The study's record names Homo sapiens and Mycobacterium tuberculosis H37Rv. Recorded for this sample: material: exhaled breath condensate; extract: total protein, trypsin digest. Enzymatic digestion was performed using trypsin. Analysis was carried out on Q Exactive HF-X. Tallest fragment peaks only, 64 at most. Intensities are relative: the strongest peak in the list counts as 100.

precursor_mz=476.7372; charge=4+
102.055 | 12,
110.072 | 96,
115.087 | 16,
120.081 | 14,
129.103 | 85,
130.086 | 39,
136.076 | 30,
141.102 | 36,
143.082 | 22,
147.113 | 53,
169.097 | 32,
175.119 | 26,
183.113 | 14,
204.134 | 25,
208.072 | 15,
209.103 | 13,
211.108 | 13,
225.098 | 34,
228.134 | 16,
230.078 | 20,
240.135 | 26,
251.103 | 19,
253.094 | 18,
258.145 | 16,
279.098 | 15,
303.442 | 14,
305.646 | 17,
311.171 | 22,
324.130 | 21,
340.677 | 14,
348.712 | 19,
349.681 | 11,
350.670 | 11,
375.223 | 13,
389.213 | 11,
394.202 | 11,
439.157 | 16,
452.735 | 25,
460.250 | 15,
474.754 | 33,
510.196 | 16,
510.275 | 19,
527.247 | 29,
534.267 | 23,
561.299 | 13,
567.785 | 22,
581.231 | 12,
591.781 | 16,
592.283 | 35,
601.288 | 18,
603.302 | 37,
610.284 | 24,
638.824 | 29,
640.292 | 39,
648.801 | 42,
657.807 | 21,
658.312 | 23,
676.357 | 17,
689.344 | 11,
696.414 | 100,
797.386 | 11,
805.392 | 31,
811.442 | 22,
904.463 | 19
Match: PAAATDTAADAHDPARPGAK (prob. 99%)
Modifications: none | Formula: C79H126N26O29 | Backbone bonds with an ion: 12 of 19 | Protein's organism: Bos taurus | Peptide ends: one end was not made by the enzyme
Labelled peaks: y1 147.11 | y7 696.41 | y7++ 348.71 | y8 811.44 | y9++ 474.75 | y10++ 510.28 | y11++ 567.79 | y12++ 603.30 | y13++ 638.82 | y14++ 689.34 | y16++ 797.39 | b2 169.10 | b3 240.14 | b4 311.17 | b6 527.25 | y1-H2O 129.10 | y1-NH3 130.09 | y3-NH3 258.15 | b7-H2O 610.28 | a2 141.10 | internal AA-CO 115.09 | internal AA 143.08 | internal AH 209.10 | internal HD-CO 225.10 | internal HD 253.09 | internal DAH 324.13 | internal DAHD 439.16 | imm. H 110.07